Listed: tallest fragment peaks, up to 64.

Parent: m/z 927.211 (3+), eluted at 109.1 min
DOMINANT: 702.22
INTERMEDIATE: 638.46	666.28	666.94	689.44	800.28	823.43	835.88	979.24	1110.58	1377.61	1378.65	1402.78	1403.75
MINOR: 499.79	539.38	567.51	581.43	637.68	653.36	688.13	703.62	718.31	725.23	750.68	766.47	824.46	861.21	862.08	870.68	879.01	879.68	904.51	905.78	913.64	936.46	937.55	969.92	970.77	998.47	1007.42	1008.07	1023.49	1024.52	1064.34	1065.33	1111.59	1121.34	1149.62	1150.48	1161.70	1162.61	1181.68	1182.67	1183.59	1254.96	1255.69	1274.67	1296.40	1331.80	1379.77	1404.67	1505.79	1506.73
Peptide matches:
  [TMT6plex]-RSEILLGYLGAPVASSIGLNGPLPR, 0.99
PTMs: a TMT 6/10/11-plex tag on the N-terminus; Molecular formula: C123[13C]4H212N33[15N]O35; Theoretical neutral mass: 2778.5959 Da; Cleavages seen: 15 of 24; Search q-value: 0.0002; Measured neutral mass: 2778.611 Da
What each peak is: 702.22 b11++; 1377.61 y14+; 1378.65 y14+ 13C; 823.43 y8+; 800.28 b13++; 835.88 b14++; 979.24 b17++; 666.28 b10++; 1402.78 b11+; 1403.75 b11+ 13C; 1110.58 y11+; 689.44 y14++; 824.46 y8+ 13C; 581.43 b8++; 1181.68 y12+; 879.01 b15++; 1023.49 y10+; 1007.42 b18++; 1064.34 b19++; 1121.34 b20++; 1506.73 y16+ 13C; 1254.96 b23++; 936.46 y9+; 1111.59 y11+ 13C; 1505.79 y16+; 766.47 y7+; 539.38 y5+; 937.55 y9+ 13C; 1024.52 y10+ 13C; 1331.80 b10+; 1274.67 b9+; 1161.70 b8+; 499.79 b7++; 653.36 y6+; 1149.62 b21++

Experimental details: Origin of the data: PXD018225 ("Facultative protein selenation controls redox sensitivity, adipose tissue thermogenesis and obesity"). Sample species: Mus musculus. Tissue homogenized with TCEP and iodoacetamide or NEM alkylation, LysC/trypsin digestion, C18 SPE; nanoLC C18 180 min gradient, data-dependent MS/MS on Orbitrap (Fusion/Velos), some experiments with TMT SPS-MS3 quantitation. The peptides come from proteins digested with trypsin. Instrument and fragmentation method: LTQ Orbitrap Velos, CID. The fragment scans are low resolution (about ±0.5 m/z).